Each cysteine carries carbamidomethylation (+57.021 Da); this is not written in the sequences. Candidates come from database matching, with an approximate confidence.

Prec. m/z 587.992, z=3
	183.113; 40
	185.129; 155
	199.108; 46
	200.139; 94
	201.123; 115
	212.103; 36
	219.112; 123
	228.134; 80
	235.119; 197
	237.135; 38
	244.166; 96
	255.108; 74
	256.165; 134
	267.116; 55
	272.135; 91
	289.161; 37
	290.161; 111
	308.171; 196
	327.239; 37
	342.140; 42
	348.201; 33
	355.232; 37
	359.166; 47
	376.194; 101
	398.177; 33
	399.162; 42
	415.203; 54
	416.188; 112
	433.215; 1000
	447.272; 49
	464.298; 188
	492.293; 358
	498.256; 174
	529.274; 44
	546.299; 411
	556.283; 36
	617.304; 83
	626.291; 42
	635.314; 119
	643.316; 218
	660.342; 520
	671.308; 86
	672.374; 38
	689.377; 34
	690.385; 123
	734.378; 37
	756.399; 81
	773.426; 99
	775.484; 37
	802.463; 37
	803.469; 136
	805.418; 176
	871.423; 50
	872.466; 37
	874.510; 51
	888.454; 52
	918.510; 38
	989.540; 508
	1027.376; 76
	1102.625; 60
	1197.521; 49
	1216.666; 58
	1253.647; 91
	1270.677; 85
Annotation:
289.161  y2
376.194  y3
433.215  y4
546.299  y5
660.342  y6
773.426  y7
888.454  y8
1270.677  y12
185.129  b2
256.165  b3
355.232  b4
492.293  b5
874.510  b9
989.540  b10
1102.625  b11
1216.666  b12
272.135  y2-NH3
359.166  y3-NH3
415.203  y4-H2O
416.188  y4-NH3
529.274  y5-NH3
643.316  y6-NH3
756.399  y7-NH3
871.423  y8-NH3
1253.647  y12-NH3
327.239  a4
464.298  a5
199.108  int PT
200.139  int IN-CO
228.134  int IN
235.119  int HP
237.135  int VH
308.171  int AVH
498.256  int PTLAD
Likeliest peptide: ALAVHPTLADINLGSNR 99%
Molecular formula: C76H128N24O24 | Monoisotopic mass: 1760.9533 Da | Bonds covered: 11 of 16 | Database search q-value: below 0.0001 | From protein: Leucine-rich repeat protein (LRRP) (LMXM_17_0900, E9AR63) | Protein's organism: Leishmania mexicana | Observed mass: 1760.954 Da

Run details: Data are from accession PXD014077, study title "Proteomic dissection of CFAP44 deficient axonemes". The sample comes from Leishmania mexicana MHOM/GT/2001/U1103. The sample: strain: MHOM/GT/2001/U1103 Cas9 T7; material: flagellar skeletons (axonemes) of promastigotes; genotype: parental (Cas9 T7); extract: detergent- and salt-insoluble flagellar skeleton fraction. Digestion protease: trypsin. Which instrument and fragmentation? Q Exactive and HCD.